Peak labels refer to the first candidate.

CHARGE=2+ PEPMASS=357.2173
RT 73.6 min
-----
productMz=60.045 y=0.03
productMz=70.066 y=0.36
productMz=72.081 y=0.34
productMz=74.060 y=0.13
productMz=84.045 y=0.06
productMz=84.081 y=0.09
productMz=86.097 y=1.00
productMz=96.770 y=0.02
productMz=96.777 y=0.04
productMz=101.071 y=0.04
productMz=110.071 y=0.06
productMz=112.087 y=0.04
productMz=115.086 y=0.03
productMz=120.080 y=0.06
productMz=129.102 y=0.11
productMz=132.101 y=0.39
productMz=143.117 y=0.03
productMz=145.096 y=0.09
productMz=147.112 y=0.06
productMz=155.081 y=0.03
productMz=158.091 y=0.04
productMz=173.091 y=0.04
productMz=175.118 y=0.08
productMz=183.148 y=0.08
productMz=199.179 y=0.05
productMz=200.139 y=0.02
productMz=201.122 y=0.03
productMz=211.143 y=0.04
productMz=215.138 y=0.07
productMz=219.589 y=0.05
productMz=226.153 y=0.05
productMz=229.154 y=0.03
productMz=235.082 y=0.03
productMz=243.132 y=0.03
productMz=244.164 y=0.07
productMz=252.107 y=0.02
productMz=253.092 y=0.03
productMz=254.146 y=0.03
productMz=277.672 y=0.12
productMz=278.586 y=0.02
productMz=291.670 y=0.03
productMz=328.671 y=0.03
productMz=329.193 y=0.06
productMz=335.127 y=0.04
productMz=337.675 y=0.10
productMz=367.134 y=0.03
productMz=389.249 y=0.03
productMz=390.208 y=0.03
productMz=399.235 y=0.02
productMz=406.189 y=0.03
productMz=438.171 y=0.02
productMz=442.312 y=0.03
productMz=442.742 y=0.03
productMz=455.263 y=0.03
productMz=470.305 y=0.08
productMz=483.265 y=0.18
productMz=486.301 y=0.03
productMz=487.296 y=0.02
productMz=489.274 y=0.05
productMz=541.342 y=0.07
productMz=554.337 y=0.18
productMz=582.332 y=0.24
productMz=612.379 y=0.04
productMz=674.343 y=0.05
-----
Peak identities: 132.101 (y1) | 541.342 (y5) | 612.379 (y6) | 173.091 (b2) | 329.193 (b3) | 483.265 (b5) | 582.332 (b6) | 291.670 (b6²⁺) | 155.081 (b2-H2O) | 74.060 (a1) | 145.096 (a2) | 554.337 (a6) | 254.146 (internal PGV) | 70.066 (imm P) | 72.081 (imm V) | 86.097 (imm L/I) | 112.087 (imm R-NH3)
Call: TARPGVL
Match confidence: medium
Alternative assignments: TARPGVI - very low

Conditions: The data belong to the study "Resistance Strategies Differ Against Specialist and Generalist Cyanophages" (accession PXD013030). enzyme=trypsin. Fragment spectra were generated by HCD and measured on Q Exactive.